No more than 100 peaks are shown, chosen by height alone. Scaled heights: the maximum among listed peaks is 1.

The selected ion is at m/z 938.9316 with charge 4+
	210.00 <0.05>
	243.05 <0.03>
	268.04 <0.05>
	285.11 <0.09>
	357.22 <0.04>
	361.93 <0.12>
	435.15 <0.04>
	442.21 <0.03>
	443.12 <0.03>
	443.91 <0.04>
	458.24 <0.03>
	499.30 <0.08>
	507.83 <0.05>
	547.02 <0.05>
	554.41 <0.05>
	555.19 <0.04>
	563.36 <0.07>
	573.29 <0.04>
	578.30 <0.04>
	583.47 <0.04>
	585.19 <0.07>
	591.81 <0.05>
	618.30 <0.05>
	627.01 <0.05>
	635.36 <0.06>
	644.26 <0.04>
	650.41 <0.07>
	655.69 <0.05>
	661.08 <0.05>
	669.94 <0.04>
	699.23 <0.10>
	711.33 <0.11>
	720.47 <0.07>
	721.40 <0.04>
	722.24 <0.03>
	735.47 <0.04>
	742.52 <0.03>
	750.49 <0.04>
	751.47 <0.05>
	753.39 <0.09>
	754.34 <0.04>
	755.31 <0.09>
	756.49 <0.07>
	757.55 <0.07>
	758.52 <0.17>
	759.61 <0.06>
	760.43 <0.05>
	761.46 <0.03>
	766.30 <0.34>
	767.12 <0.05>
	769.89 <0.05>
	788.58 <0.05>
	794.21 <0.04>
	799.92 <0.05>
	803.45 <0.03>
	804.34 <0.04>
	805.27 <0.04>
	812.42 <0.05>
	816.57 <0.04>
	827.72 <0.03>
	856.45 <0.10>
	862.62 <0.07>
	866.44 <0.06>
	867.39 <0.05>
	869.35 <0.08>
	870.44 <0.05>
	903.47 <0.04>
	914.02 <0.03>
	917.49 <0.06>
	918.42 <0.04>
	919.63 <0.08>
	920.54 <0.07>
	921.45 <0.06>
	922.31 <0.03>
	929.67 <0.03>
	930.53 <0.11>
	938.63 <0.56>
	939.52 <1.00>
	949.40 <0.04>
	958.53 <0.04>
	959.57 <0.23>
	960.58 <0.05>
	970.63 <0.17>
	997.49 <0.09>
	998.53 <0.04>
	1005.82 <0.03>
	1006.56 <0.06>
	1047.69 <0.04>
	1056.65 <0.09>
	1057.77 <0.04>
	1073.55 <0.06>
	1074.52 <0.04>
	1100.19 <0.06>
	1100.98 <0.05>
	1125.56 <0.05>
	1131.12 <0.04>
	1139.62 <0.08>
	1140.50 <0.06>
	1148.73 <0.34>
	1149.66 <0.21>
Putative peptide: FHNADGLNQQGSSTPSTATDANAASTASTHTNTTTFK (confidence 0.99)
Modified residues: none
Calculated monoisotopic mass: 3751.6946 Da
Mass error: +0.7 ppm
Protein match: Ino eighty subunit 3 (IES3, Q12345)
Order taken from the database: F1-H2, N3-D5, G6-L7, S13-T14, T17-A18, T19-T29, N32-K37
Peak labels:
711.33 y6
812.42 y7
949.40 y8
970.63 y19^2
1056.65 y21^2
1100.19 y22^2
1148.73 y23^2
766.30 y23^3
285.11 b2
585.19 b5
755.31 b7
869.35 b8
435.15 b8^2
499.30 b9^2
1125.56 b10
563.36 b10^2
591.81 b11^2
635.36 b12^2
870.44 b8+i

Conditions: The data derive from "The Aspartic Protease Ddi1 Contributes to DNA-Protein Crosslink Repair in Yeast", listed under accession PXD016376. The specimen is from Saccharomyces cerevisiae. Conditions of this sample: material: chromatin fraction. Proteolysis was carried out with trypsin. Mass spectrometer Orbitrap Fusion, fragmentation HCD. Fragment tolerance: 0.5 m/z.